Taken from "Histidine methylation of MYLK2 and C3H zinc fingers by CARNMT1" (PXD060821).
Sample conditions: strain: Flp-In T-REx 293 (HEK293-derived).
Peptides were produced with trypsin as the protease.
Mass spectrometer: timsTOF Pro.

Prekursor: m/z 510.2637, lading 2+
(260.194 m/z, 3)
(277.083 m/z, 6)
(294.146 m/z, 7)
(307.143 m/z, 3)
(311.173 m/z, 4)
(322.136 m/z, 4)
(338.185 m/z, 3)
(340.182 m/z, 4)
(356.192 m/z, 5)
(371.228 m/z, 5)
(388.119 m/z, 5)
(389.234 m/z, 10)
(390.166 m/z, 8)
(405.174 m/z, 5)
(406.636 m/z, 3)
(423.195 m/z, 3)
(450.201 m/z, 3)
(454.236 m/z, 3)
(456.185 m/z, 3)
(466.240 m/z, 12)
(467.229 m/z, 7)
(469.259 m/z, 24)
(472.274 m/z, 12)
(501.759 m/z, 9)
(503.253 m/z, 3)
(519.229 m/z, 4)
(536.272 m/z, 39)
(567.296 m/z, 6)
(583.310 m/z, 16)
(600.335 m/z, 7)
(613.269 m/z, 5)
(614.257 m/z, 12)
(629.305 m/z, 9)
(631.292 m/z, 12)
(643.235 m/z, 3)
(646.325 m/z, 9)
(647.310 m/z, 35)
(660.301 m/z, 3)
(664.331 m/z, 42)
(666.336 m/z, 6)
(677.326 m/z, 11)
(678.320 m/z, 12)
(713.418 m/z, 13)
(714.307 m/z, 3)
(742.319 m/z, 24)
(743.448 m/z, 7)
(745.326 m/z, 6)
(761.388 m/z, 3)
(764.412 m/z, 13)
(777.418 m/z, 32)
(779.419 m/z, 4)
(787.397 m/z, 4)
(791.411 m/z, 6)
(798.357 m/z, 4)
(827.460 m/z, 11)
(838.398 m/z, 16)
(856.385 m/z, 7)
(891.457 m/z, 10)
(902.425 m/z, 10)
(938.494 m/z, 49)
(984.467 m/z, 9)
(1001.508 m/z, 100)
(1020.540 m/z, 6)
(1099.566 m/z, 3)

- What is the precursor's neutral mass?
  Mass (neutral) 1018.513 Da, computed as (m/z − 1.00728) × 2.

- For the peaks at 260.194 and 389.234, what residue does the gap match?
  A difference of 129.040 is observed; it matches glutamate (E), residue mass 129.043.

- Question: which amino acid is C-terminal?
  Lysine, written K.

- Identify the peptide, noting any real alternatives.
  QNLQM(ox)EIK
Posterior probability: 99%

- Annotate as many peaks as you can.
  y2 260.194
b3-H2O 338.185
b3 356.192
y3-H2O 371.228
y3 389.234
int M(ox)EI 390.166
b4-H2O 466.240
b4-NH3 467.229
y4-CH4SO 472.274
y4 536.272
y5-CH4SO 600.335
b5-H2O 613.269
b5-NH3 614.257
b5 631.292
y5-H2O 646.325
y5-NH3 647.310
y5 664.331
y6-CH4SO 713.418
b6-H2O 742.319
y6 777.418
y7-CH4SO 827.460
b7-NH3 856.385
y7 891.457